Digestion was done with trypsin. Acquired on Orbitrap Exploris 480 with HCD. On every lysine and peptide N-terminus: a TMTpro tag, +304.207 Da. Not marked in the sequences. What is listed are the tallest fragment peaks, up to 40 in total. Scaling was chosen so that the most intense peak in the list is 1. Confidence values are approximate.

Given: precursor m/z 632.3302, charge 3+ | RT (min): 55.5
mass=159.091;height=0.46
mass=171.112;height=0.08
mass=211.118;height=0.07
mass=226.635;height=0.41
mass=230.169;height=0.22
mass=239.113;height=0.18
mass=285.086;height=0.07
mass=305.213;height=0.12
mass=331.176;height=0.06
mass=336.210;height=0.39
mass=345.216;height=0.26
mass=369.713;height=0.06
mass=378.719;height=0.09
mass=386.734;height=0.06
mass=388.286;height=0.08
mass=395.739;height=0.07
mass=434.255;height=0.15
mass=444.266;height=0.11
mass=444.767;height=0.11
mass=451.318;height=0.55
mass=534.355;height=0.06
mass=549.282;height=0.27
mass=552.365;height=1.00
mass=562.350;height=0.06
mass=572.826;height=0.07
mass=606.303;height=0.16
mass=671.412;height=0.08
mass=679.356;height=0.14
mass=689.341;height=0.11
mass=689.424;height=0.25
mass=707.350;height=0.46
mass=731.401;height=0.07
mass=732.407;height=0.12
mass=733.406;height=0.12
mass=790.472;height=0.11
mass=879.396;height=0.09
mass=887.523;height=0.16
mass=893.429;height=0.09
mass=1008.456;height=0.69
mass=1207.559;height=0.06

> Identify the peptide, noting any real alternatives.
1) EDGTWDPTHTK, 99%

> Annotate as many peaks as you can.
552.37,y2
1008.46,b6
451.32,y1
159.09,immonium W
707.35,b4
336.21,y3-H2O++
549.28,b2
345.22,y3++
689.42,y3
239.11,internal-TH
887.52,y5
606.30,b3
434.26,b1
679.36,a4
305.21,whole tag
444.77,y5++ 13C
689.34,b4-H2O
444.27,y5++
790.47,y4
893.43,b5
671.41,y3-H2O
211.12,internal-TH-CO
395.74,y4++
534.36,y2-H2O
386.73,y4-H2O++

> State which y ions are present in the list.
y1, y2, y3, y4 and y5.

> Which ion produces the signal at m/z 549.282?
The peak at m/z 549.282 is the ion b2, which here means the first 2 residues (ED), charge 1+.

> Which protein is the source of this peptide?
Transforming, acidic coiled-coil containing protein 2 (Tacc2, E9Q8T1), residues 1541 to 1551.

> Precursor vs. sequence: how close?
That is an error of -1.6 ppm, since the calculated m/z is 632.3312.